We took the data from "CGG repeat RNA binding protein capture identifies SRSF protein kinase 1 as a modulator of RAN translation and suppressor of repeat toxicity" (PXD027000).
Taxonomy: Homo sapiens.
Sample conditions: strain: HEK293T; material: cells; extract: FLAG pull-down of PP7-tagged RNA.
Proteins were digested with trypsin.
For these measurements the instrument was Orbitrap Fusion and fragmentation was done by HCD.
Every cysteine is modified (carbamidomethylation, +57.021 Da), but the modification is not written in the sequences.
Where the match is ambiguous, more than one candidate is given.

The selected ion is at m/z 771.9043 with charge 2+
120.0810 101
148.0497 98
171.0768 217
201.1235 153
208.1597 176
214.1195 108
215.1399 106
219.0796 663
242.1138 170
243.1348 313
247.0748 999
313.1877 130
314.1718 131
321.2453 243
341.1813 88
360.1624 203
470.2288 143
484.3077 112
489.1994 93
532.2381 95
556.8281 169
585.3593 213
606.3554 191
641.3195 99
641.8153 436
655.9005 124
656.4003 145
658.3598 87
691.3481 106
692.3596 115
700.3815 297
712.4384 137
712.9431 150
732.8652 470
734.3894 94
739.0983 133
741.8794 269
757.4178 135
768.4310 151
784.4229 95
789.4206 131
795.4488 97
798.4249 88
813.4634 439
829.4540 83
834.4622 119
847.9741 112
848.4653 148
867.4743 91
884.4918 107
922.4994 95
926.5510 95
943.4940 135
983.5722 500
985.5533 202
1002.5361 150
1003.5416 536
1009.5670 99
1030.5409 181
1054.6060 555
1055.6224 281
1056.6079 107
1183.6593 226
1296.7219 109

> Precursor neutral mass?
1541.794 Da, which is the difference m/z − 1.00728 multiplied by 2.

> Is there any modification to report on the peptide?
Yes. The peptide carries the following: a SILAC label on K14.

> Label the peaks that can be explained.
| m/z | ion |
|---|---|
| 208.1597 | y2 +GK[Label:2H(4)] |
| 321.2453 | y3 +L |
| 484.3077 | y4 +Y |
| 585.3593 | y5 +T |
| 700.3815 | y6 +D |
| 813.4634 | y7 +L |
| 926.5510 | y8 +I |
| 983.5722 | y9 +G |
| 1054.6060 | y10 +A |
| 1183.6593 | y11 +E |
| 1296.7219 | y12 +L |
| 247.0748 | b2 +DM |
| 360.1624 | b3 +L |
| 489.1994 | b4 +E |
| 795.4488 | y7-H2O |
| 219.0796 | a2 |
| 314.1718 | LEA internal |

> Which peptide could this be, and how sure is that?
DMLEAGILDTYLGK[Label:2H(4)]
Conf.: very high, 99%
Not ruled out: none

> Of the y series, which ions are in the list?
y2, y3, y4, y5, y6, y7, y8, y9, y10, y11 and y12.

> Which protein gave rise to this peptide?
T-complex protein 1 subunit theta (CCT8, P50990), residues 491 to 504.

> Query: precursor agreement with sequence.
Theory gives m/z 771.9047; the error is then -0.6 ppm.

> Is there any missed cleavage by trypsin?
There are none.